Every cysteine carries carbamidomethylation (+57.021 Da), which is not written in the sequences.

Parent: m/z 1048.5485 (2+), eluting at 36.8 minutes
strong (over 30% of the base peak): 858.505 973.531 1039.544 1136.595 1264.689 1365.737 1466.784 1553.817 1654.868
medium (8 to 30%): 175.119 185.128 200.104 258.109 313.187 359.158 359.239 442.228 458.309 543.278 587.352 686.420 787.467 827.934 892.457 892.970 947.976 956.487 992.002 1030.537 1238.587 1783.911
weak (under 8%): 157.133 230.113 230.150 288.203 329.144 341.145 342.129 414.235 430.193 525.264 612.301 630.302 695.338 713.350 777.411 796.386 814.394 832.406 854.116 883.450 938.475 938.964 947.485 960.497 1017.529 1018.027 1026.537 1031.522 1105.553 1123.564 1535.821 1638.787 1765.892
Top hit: LAQETSTTKYDATVEVAIR
Estimated probability: 99%
Modified residues: none | Mass error: +1.3 ppm | Bonds covered: 18 of 18 | Protein: Large ribosomal subunit protein uL1 (rplA, Q0RRT5) | Species: Frankia alni | Order not fixed by the main ion series: none
Fragment assignments:
157.133	a2
175.119	y1
185.128	b2
200.104	int AQ
230.113	int QE-CO
230.150	int TK
258.109	int QE
288.203	y2
313.187	b3
329.144	int AQE
341.145	int QET-H2O
359.158	int QET
359.239	y3
414.235	a4
430.193	int AQET
442.228	b4
458.309	y4
525.264	b5-H2O
543.278	b5
587.352	y5
612.301	b6-H2O
686.420	y6
713.350	b7-H2O
777.411	y14(2+)
787.467	y7
814.394	b8-H2O
827.934	y15(2+)
832.406	b8
858.505	y8
883.450	y16-H2O(2+)
892.457	y16(2+)
947.485	y17-H2O(2+)
947.976	y17-NH3(2+)
956.487	y17(2+)
960.497	b9
973.531	y9
992.002	y18(2+)
1039.544	precursor-H2O(2+)
1105.553	b10-H2O
1123.564	b10
1136.595	y10
1238.587	b11
1264.689	y11
1365.737	y12
1466.784	y13
1553.817	y14
1638.787	b15
1654.868	y15
1765.892	y16-H2O
1783.911	y16

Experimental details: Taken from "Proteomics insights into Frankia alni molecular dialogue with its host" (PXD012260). The sample comes from Frankia alni ACN14a. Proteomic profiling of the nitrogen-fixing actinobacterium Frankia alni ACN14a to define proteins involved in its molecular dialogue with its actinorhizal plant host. Recorded for this sample: strain: ACN14a. The sample was digested using trypsin. Acquisition was done on Q Exactive.